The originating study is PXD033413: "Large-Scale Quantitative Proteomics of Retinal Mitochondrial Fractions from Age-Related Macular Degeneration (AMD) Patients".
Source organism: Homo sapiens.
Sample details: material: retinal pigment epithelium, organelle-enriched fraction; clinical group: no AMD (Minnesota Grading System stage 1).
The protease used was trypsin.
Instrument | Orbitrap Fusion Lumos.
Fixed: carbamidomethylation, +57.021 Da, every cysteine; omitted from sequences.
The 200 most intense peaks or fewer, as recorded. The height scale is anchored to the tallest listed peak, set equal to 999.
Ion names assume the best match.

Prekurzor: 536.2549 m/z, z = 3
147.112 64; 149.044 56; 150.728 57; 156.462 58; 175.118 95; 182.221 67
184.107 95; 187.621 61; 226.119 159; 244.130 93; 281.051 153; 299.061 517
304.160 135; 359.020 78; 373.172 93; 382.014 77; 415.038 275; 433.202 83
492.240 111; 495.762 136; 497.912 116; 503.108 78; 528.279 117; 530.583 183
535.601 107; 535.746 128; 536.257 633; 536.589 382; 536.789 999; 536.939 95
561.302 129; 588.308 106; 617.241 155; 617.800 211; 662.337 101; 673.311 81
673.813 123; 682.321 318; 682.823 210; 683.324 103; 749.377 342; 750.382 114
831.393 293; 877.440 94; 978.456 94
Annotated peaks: y1 (175.12) | y2 (304.16) | y3 (433.20) | y4 (561.30) | y5 (662.34) | y6 (749.38) | y7 (877.44) | y8²⁺ (495.76) | y10²⁺ (617.80) | y11²⁺ (682.32) | y12³⁺ (497.91) | b2 (244.13) | b3 (373.17) | b5 (617.24) | y11-H2O²⁺ (673.31) | y11-NH3²⁺ (673.81) | b2-H2O (226.12) | prec-NH3³⁺ (530.58) | prec³⁺ (536.26) | prec³⁺ iso1 (536.59) | y11²⁺ iso1 (682.82) | y11²⁺ iso2 (683.32) | y6 iso1 (750.38)
Peptide matches:
1. N[+0.9840]KEEDLQSTKEER [98%]
Molecular formula: C64H107N19O29
Error: -3.3 ppm
Share of listed intensity explained: 53%
Cleavages seen: 11 of 12
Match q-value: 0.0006
Protein match: Endoplasmic reticulum lectin 1 (ERLEC1, Q96DZ1)
Position in protein: 291-303
Protein's organism: Homo sapiens
Residues whose order the peaks leave open: E4-D5